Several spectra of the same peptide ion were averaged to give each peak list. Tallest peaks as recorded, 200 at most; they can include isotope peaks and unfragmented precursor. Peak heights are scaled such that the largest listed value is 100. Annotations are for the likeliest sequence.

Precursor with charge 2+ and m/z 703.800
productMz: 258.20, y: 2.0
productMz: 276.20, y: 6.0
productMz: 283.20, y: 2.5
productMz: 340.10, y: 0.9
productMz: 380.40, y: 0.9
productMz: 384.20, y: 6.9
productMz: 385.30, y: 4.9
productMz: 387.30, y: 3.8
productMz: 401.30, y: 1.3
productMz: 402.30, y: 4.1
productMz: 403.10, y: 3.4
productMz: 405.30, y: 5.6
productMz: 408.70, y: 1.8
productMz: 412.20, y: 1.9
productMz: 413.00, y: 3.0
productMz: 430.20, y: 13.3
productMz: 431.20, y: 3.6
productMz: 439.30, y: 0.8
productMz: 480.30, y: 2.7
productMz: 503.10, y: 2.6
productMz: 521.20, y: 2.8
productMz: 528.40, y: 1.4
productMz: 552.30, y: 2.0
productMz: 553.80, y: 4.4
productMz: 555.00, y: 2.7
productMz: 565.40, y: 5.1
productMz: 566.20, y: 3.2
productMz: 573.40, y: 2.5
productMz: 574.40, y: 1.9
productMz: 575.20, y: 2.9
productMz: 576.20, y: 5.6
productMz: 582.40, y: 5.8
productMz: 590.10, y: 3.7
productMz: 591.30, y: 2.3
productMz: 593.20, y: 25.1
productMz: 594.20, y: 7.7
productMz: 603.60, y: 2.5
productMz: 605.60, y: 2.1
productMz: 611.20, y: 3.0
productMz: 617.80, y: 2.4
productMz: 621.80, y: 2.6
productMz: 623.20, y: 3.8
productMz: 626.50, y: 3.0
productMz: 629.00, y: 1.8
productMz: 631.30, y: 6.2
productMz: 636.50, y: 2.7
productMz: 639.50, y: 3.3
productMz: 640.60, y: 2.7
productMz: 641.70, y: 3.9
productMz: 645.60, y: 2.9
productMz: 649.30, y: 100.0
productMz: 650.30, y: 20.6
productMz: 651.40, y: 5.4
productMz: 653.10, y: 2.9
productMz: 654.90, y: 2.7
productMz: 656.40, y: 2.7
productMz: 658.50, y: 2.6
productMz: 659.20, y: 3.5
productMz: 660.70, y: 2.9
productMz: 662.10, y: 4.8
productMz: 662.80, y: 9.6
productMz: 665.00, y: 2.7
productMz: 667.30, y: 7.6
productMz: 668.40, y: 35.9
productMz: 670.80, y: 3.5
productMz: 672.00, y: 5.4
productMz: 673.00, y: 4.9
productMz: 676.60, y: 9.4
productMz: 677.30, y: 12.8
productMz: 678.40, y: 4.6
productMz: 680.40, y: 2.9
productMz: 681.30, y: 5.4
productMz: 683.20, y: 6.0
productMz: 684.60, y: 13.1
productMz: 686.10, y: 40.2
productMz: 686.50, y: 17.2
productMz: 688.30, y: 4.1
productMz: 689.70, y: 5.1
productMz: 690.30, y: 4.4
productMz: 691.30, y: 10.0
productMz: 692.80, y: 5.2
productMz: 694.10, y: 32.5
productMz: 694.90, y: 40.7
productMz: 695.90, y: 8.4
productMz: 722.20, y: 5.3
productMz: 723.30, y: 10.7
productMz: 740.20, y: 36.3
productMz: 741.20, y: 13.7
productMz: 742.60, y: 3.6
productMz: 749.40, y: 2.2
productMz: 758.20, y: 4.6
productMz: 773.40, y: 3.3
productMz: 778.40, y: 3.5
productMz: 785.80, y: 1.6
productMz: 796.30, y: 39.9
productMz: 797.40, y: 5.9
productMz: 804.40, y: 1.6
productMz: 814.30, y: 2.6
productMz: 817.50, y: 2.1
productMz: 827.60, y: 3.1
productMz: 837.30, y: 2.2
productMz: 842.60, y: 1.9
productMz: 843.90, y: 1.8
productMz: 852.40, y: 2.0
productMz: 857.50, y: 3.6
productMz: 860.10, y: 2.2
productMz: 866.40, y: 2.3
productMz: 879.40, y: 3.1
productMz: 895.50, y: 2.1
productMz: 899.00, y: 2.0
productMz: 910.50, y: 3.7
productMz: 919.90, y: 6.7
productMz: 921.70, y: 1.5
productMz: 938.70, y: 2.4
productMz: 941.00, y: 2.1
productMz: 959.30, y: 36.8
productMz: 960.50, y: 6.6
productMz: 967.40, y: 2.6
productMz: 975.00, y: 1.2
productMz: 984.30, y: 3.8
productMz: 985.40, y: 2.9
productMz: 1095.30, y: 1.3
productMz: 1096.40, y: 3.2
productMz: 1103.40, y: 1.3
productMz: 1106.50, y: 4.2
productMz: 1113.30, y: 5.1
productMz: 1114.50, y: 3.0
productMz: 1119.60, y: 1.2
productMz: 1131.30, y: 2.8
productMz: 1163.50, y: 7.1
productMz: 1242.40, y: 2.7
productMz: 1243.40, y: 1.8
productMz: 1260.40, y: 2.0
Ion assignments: 276.20 y2 | 405.30 y3 | 430.20 b4-H2O | 593.20 b5-H2O | 611.20 b5 | 631.30 y5-H2O | 649.30 y5 | 650.30 y5 iso1 | 694.90 prec-H2O 2+ | 740.20 b6-H2O | 758.20 b6 | 778.40 y6-H2O | 796.30 y6 | 797.40 y6 iso1 | 837.30 b7-H2O | 959.30 y7 | 984.30 b8-H2O | 1106.50 y8 | 1131.30 b9 | 1163.50 y9 | 1242.40 b10-H2O
Top candidate: ENGFYM[+15.9949]PFEEK - confident
Modifications: oxidation on M6
Calculated mass: 1405.5860 Da
Matched intensity: 41%
Species: Schizosaccharomyces pombe
Stretches of unproven order: E1-N2, P7-F8, E10-K11

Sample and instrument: The biological material was derived from Schizosaccharomyces pombe. The fragmentation method was CID. Expect fragment mass errors of up to 0.5 m/z.